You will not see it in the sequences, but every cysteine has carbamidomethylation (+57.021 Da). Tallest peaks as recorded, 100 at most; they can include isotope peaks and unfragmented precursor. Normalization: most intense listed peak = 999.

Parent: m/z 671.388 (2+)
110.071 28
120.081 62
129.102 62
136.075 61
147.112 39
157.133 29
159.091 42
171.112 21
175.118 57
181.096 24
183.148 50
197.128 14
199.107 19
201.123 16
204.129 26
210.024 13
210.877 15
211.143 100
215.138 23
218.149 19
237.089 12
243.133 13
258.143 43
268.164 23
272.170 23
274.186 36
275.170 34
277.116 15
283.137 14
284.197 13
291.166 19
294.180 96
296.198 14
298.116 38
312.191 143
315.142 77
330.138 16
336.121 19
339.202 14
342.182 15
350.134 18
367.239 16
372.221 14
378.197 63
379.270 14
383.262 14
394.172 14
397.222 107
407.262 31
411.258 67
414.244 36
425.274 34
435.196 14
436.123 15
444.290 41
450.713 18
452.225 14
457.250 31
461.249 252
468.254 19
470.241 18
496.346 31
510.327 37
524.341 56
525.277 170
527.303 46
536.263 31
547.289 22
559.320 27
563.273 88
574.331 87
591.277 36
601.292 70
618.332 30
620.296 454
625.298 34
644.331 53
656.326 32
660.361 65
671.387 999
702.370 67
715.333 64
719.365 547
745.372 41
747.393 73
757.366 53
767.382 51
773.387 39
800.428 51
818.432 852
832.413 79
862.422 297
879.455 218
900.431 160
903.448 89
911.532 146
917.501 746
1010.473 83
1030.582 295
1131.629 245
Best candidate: LPTIVVVGGQSSGK
Certainty: 99%
Mods: none | Molecular formula: C59H104N16O19 | Calculated mass: 1340.7664 Da | Bonds covered: 10 of 13 | Observed mass: 1340.761 Da | Residues the ladder does not order: L1-P2, G9-Q10, S12-G13
Peak assignments: 129.102 is y1-H2O, 147.112 is y1, 171.112 is internal-PT-CO, 181.096 is internal-PT-H2O, 183.148 is a2, 197.128 is internal-TI-H2O, 199.107 is internal-PT, 211.143 is b2, 215.138 is internal-TI, 284.197 is a3, 291.166 is y3, 294.180 is b3-H2O, 312.191 is b3, 330.138 is internal-GGQS, 378.197 is y4, 407.262 is b4-H2O, 411.258 is internal-PTIV, 425.274 is b4, 496.346 is a5, 510.327 is internal-PTIVV, 524.341 is b5, 563.273 is y6, 620.296 is y7, 671.387 is parent++, 719.365 is y8, 800.428 is y9-H2O, 818.432 is y9, 917.501 is y10, 1030.582 is y11, 1131.629 is y12

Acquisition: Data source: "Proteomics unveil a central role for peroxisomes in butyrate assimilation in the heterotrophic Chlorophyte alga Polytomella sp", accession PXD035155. Organism(s): Polytomella sp. SAG 198.80. The sample: strain: SAG 198.80; material: cells; medium: HBP medium with butyrate (1 gC/L); time: exponential growth phase. Digested with trypsin. Tandem mass spectra were obtained on Q Exactive HF.